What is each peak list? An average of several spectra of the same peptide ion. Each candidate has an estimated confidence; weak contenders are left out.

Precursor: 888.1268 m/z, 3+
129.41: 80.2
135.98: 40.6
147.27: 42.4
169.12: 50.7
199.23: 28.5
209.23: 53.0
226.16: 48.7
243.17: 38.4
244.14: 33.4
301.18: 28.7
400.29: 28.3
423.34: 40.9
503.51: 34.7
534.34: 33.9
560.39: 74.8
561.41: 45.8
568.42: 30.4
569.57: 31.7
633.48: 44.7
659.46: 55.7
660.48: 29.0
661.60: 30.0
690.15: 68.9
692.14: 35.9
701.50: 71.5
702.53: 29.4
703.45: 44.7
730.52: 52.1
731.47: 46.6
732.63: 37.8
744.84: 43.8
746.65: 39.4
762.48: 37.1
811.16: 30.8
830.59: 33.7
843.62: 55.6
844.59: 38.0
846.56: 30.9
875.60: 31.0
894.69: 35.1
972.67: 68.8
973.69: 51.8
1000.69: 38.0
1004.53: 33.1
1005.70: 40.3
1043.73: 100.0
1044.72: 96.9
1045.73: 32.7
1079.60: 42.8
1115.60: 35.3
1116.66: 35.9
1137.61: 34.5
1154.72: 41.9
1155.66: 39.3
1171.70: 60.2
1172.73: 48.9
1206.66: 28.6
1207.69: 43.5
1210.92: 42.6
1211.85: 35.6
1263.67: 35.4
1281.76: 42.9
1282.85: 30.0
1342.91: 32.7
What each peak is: 147.27: y1, 423.34: y3, 560.39: y4, 659.46: y5, 730.52: y6, 843.62: y7, 972.67: y8, 1043.73: y9, 1171.70: y10, 894.69: y16²⁺, 1000.69: y18²⁺, 1210.92: y22²⁺, 243.17: b2, 875.60: b8, 1004.53: b9, 568.42: b10²⁺, 1206.66: b11, 661.60: b12²⁺, 690.15: b13²⁺, 746.65: b14²⁺, 660.48: y5 M+1, 844.59: y7 M+1, 973.69: y8 M+1, 1172.73: y10 M+1
Top candidate: NKPDHALVEMADGLQAELAVHYLK - confident
Elemental formula: C118H188N32O36S
Monoisotopic mass: 2661.3585 Da
Explained intensity: 41%
Cleavages seen: 17 of 23

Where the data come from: The biological source of the sample is Zea mays. Method used for fragmentation: HCD. Expect fragment mass errors of up to 0.5 m/z.